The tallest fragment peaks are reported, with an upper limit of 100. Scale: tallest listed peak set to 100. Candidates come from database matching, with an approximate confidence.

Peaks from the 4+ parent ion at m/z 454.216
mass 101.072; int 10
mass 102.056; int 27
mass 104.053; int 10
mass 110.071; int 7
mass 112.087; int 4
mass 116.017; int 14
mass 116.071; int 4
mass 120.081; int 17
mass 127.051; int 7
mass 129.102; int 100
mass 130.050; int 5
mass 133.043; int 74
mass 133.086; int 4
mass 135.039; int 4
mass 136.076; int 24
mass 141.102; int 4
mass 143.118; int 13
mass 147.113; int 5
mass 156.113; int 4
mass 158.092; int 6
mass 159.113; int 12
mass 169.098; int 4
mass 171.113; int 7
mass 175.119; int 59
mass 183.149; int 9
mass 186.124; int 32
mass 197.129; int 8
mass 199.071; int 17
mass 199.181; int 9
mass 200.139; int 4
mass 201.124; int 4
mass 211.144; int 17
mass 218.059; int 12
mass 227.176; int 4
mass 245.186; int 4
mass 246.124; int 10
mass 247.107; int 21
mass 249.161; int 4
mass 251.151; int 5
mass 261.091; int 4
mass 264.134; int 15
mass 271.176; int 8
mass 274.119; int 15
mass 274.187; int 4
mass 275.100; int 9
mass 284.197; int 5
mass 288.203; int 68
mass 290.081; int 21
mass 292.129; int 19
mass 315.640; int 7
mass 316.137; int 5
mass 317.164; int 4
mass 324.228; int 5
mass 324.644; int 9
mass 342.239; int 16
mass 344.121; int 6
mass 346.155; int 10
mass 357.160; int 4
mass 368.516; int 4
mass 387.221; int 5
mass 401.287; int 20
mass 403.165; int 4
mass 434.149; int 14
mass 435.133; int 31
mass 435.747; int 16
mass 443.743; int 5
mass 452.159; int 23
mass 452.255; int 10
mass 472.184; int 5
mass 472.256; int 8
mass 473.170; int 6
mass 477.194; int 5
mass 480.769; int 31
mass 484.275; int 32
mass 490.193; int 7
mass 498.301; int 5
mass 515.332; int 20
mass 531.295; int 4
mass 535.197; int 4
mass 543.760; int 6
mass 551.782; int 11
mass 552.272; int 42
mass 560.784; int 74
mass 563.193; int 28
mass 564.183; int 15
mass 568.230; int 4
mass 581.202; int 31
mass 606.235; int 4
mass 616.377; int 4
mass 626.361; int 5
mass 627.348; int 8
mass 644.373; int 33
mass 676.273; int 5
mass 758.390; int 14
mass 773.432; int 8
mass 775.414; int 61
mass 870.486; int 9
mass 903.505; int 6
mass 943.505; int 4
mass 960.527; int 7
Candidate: QYC[Carbamidomethyl]ELC[Carbamidomethyl]GKMENLLR
Assignment confidence: 99%
Mods: carbamidomethylation on C3 and carbamidomethylation on C6 | Chemical formula: C75H124N22O24S3 | Calculated mass: 1812.8321 Da | Organism: Homo sapiens | Observed mass: 1812.835 Da | Order taken from the database: Q1-Y2
Ions assigned:
m/z 175.119: y1+
m/z 288.203: y2+
m/z 401.287: y3+
m/z 515.332: y4+
m/z 644.373: y5+
m/z 775.414: y6+
m/z 903.505: y7+
m/z 452.255: y7++
m/z 960.527: y8+
m/z 480.769: y8++
m/z 560.784: y9++
m/z 292.129: b2+
m/z 452.159: b3+
m/z 581.202: b4+
m/z 158.092: y1-NH3+
m/z 271.176: y2-NH3+
m/z 498.301: y4-NH3+
m/z 626.361: y5-H2O+
m/z 627.348: y5-NH3+
m/z 758.390: y6-NH3+
m/z 443.743: y7-NH3++
m/z 943.505: y8-NH3+
m/z 472.256: y8-NH3++
m/z 551.782: y9-H2O++
m/z 552.272: y9-NH3++
m/z 274.119: b2-H2O+
m/z 275.100: b2-NH3+
m/z 434.149: b3-H2O+
m/z 435.133: b3-NH3+
m/z 563.193: b4-H2O+
m/z 676.273: b5-H2O+
m/z 101.072: a1+
m/z 264.134: a2+
m/z 186.124: int GK
m/z 199.181: int LL-CO
m/z 218.059: int C[Carbamidomethyl]G
m/z 227.176: int LL
m/z 261.091: int ME
m/z 290.081: int C[Carbamidomethyl]E
m/z 317.164: int GKM
m/z 346.155: int C[Carbamidomethyl]GK
m/z 403.165: int C[Carbamidomethyl]EL
m/z 477.194: int C[Carbamidomethyl]GKM
m/z 102.056: imm E
m/z 104.053: imm M
m/z 112.087: imm R-NH3
m/z 133.043: imm C(cam)
m/z 136.076: imm Y

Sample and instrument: Organism(s): Homo sapiens. Experimental condition: strain: HEK293T; medium: DMEM with 10% fetal calf serum and 2 mM glutamine; method: Q Exactive, HCD, label-free. Proteolytic enzyme: trypsin. Fragment ions were generated by HCD.